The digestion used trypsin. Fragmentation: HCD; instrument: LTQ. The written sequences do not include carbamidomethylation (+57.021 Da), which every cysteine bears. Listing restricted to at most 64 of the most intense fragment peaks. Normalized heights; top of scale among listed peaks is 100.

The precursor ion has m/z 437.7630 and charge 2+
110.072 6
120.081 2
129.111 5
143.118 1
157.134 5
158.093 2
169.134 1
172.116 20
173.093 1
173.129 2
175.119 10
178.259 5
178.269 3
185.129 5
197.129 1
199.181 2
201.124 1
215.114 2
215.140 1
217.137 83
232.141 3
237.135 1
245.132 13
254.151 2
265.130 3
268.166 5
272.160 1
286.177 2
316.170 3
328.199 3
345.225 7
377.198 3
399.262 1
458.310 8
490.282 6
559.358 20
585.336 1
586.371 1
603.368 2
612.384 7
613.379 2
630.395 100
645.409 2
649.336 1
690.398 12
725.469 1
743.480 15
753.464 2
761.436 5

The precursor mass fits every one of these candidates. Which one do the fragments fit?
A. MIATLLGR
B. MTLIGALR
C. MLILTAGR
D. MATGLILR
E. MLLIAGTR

A fits best.

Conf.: very high
Assigned peaks:
internal IA-CO	157.134
y1-NH3	158.093
internal AT	173.093
y1	175.119
internal IA	185.129
internal TL-H2O	197.129
y2-NH3	215.114
internal TL	215.140
a2	217.137
y2	232.141
b2	245.132
internal IAT-H2O	268.166
internal IAT	286.177
b3	316.170
y3-NH3	328.199
y3	345.225
internal IATL	399.262
y4	458.310
y5	559.358
y6-H2O	612.384
y6	630.395
y7-H2O	725.469
y7	743.480